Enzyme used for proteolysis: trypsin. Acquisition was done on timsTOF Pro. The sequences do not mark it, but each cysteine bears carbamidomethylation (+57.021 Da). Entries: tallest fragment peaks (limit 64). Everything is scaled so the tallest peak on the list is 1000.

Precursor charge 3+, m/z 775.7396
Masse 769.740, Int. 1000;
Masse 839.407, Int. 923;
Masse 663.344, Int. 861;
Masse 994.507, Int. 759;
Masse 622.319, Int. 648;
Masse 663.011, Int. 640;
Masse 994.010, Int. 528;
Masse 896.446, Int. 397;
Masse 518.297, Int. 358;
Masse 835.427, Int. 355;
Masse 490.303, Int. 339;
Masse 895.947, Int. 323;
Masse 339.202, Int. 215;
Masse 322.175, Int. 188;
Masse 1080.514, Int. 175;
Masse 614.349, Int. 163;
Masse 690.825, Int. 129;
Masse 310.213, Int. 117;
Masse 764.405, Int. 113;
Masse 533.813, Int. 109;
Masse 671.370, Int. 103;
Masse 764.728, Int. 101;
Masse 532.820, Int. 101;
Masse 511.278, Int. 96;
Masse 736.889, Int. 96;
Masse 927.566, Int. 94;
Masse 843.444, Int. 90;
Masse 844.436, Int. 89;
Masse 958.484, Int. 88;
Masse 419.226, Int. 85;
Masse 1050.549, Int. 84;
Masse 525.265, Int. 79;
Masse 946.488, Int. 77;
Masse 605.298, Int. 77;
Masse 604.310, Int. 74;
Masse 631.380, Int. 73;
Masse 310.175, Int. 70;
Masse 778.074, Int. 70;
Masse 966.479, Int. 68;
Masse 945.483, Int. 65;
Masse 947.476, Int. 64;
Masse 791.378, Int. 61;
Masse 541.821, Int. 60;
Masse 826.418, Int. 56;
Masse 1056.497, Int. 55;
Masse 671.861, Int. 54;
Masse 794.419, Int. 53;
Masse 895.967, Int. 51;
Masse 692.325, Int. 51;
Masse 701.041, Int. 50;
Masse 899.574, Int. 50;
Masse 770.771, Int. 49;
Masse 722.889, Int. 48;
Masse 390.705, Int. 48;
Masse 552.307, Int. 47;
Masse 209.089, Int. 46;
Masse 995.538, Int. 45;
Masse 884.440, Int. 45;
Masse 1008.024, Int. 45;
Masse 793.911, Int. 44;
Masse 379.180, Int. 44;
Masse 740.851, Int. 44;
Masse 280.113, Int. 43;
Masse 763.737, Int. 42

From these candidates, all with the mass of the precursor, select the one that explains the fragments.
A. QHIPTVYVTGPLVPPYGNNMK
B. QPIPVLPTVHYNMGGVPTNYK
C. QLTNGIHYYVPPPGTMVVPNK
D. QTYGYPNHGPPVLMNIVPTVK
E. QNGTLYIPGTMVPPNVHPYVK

It is B, QPIPVLPTVHYNMGGVPTNYK. Match counts for b and y ions: 0 for A, 14 for B, 1 for C, 0 for D and 0 for E.

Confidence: 99%
Annotated peaks: 769.740 = precursor-H2O(3+), 839.407 = y15(2+), 663.344 = y18(3+) isotope, 994.507 = y18(2+) isotope, 622.319 = y5, 663.011 = y18(3+), 994.010 = y18(2+), 896.446 = y16(2+) isotope, 518.297 = b5-NH3, 835.427 = y8, 895.947 = y16(2+), 339.202 = b3, 322.175 = b3-NH3, 1080.514 = y10, 614.349 = b11-H2O(2+), 690.825 = y12(2+), 310.213 = int IPV, 671.370 = b12-H2O(2+), 532.820 = b10-H2O(2+), 736.889 = b13-H2O(2+), 927.566 = b9-H2O, 843.444 = b16-H2O(2+), 419.226 = b4-NH3, 1050.549 = y19(2+), 525.265 = y4, 605.298 = y5-NH3, 604.310 = y5-H2O, 631.380 = b6-NH3, 310.175 = y2, 966.479 = y9, 945.483 = y17(2+), 541.821 = b10(2+), 671.861 = b12-NH3(2+), 794.419 = b15-H2O(2+) isotope, 209.089 = b2-NH3, 793.911 = b15-H2O(2+)